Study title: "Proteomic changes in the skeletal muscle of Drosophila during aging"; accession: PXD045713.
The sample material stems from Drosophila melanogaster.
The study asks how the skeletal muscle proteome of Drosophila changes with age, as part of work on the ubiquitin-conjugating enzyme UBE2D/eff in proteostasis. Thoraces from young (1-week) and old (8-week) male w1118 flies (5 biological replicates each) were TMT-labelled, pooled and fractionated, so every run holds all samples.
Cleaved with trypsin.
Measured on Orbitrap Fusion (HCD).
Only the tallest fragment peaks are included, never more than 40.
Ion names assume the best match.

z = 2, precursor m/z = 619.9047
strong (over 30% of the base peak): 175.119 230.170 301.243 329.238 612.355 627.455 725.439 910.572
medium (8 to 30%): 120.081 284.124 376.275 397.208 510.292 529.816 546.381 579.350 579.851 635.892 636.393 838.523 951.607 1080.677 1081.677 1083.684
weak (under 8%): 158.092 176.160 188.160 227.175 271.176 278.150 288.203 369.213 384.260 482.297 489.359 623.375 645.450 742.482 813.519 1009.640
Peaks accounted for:
y1-NH3	158.092
y1	175.119
internal-LI	227.175
tag ion	230.170
y2-NH3	271.176
internal-PAD	284.124
y2	288.203
a1	301.243
b1	329.238
y3-NH3	384.260
internal-PADL	397.208
internal-PADLI	510.292
b4	612.355
internal-PADLIL	623.375
y5	627.455
b5	725.439
y6	742.482
y7	813.519
b6	838.523
y8	910.572
b7	951.607
Possible sequences: {"(+229.16)-VPADLILLR": "fairly confident", "(+229.16)-VPADILLLR": "doubtful"}
Mass alone cannot separate the I and L versions.
Molecular formula: C55[13C]4H104N13[15N]O14; Calculated mass: 1237.7961 Da; Precursor mass error: -1.0 ppm; Intensity explained: 74%; Bonds covered: 8 of 8; Neutral mass: 1237.795 Da